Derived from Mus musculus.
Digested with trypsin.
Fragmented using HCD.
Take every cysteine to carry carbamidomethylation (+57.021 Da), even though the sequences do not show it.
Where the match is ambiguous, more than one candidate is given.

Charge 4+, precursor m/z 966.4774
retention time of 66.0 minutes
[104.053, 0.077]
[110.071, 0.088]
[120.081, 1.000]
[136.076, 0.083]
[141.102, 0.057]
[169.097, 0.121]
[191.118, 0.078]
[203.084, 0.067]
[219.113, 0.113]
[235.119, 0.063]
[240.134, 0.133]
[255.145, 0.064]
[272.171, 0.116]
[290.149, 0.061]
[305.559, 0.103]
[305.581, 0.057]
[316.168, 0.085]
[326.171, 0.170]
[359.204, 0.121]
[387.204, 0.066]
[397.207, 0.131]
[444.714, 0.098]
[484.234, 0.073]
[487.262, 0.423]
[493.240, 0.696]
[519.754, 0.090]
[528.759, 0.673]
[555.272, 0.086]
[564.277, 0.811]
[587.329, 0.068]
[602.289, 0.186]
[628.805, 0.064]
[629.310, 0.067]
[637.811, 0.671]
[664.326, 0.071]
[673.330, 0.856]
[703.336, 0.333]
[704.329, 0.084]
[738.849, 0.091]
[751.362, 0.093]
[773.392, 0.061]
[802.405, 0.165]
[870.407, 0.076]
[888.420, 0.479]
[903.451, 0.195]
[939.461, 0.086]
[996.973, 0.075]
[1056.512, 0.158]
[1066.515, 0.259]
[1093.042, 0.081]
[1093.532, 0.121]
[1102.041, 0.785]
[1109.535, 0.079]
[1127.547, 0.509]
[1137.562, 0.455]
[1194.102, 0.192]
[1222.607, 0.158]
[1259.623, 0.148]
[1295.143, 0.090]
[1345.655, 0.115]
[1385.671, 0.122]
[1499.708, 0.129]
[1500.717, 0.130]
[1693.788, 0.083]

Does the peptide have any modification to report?
The answer is no.

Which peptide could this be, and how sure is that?
HPPLAAADDPAAFAMLAPLDALGHNYGVYTVTDQSPR (0.99)

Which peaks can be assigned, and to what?
104.05 imm M, 110.07 imm H, 120.08 imm F, 136.08 imm Y, 141.10 internal-PA-CO, 169.10 internal-PA, 191.12 internal-AF-CO, 203.08 internal-AM, 219.11 internal-AF, 235.12 b2, 240.13 internal-PAA, 255.15 y2-NH3, 272.17 y2, 290.15 internal-AAF, 316.17 internal-AML, 326.17 internal-PLD, 359.20 y3, 387.20 b8++, 397.21 internal-APLD, 444.71 b9++, 484.23 b10-H2O++, 487.26 y4, 493.24 b10++, 519.75 b11-H2O++, 528.76 b11++, 555.27 b12-H2O++, 564.28 b12++, 587.33 b6, 602.29 y5, 628.81 b13-H2O++, 629.31 b13-H2O++ M+1, 637.81 b13++, 664.33 b14-H2O++, 673.33 b14++, 703.34 y6, 738.85 b15++, 773.39 b8, 802.41 y7, 870.41 b9-H2O, 888.42 b9, 903.45 y8, 939.46 y17++, 996.97 y18++, 1056.51 b11, 1066.52 y9, 1093.04 y20-H2O++, 1093.53 y20-NH3++, 1102.04 y20++, 1109.54 b12-H2O, 1127.55 b12, 1137.56 y21++, 1194.10 y22++, 1222.61 y11, 1259.62 y23++, 1295.14 y24++, 1345.66 b14, 1385.67 y12, 1499.71 y13, 1500.72 y13 M+1, 1693.79 y15

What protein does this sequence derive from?
Cartilage intermediate layer protein 2 (Cilp2, D3Z7H8), residues 1040 to 1076.

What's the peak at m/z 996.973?
m/z 996.973: y18++, the last 18 residues (DALGHNYGVYTVTDQSPR), charge 2+.

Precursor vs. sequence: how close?
Computed m/z 966.4769, giving +0.5 ppm error.